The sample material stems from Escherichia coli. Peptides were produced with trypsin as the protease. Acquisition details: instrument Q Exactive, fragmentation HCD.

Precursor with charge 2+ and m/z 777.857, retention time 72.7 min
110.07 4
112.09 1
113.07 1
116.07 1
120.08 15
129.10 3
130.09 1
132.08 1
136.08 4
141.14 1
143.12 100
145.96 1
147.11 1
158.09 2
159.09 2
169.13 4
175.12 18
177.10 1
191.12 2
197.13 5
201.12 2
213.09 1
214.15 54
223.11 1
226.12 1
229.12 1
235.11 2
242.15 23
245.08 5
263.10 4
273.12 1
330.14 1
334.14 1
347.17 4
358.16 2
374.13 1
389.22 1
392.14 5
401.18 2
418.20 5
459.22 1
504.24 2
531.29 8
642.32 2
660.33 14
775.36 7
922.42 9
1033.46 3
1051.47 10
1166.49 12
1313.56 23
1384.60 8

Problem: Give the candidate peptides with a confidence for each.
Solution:
* [+57.0215]-LAFDEFDELAGDR (85%)
* other (15%)

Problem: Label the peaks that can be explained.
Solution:
112.09	imm(R-NH3)
120.08	imm(F)
143.12	a1
158.09	y1-NH3
175.12	y1
214.15	a2
235.11	int. FD-CO
242.15	b2
245.08	int. DE
263.10	int. FD
273.12	y2-NH3
330.14	y3-NH3
334.14	int. AFD
347.17	y3
358.16	int. DEL
374.13	int. FDE-H2O
389.22	b3
392.14	int. FDE
401.18	y4-NH3
418.20	y4
504.24	b4
531.29	y5
642.32	y6-H2O
660.33	y6
775.36	y7
922.42	y8
1033.46	y9-H2O
1051.47	y9
1166.49	y10
1313.56	y11
1384.60	y12

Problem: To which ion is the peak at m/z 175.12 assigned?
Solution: What appears at m/z 175.12 is y1, namely the last residue (R), charge 1+.

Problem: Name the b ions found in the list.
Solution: b2, b3 and b4.

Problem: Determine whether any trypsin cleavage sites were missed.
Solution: No missed cleavages.

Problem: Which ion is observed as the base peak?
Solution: The ion at m/z 143.12 is a1, corresponding to the first residue (L), charge 1+, minus CO.